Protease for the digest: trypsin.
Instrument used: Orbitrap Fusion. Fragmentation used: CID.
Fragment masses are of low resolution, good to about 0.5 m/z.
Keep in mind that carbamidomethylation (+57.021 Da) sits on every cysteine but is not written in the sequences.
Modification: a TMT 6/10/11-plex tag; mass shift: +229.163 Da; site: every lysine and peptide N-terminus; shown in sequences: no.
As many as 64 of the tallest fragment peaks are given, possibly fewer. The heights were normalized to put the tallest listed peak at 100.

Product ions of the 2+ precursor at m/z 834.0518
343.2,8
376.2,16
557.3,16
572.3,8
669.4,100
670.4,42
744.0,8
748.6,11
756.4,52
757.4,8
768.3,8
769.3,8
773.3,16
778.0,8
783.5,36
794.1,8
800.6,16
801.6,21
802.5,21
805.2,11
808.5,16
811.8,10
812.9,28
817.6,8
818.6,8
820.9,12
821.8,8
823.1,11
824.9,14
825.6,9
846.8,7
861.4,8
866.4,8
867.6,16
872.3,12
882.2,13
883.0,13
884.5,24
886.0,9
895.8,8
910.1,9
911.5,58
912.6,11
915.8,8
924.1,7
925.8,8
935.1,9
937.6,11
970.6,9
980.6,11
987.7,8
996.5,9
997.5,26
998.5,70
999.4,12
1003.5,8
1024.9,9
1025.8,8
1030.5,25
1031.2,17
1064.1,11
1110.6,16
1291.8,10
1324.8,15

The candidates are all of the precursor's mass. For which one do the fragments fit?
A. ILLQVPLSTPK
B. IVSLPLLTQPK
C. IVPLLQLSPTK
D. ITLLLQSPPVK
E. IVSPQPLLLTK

Pick D, ITLLLQSPPVK.

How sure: 0.99
Fragment assignments:
y4	669.4
b7	998.5
b6	911.5
y5	756.4
b5	783.5
y7	997.5
y6	884.5
y8	1110.6
y1	376.2
b3	557.3
y10	1324.8
p-H2O^2+	824.9
b7 isotope	999.4
b6 isotope	912.6
b7-H2O or y7-NH3	980.6
b10	1291.8
y3	572.3
y6-H2O	866.4
b1	343.2
y5 isotope	757.4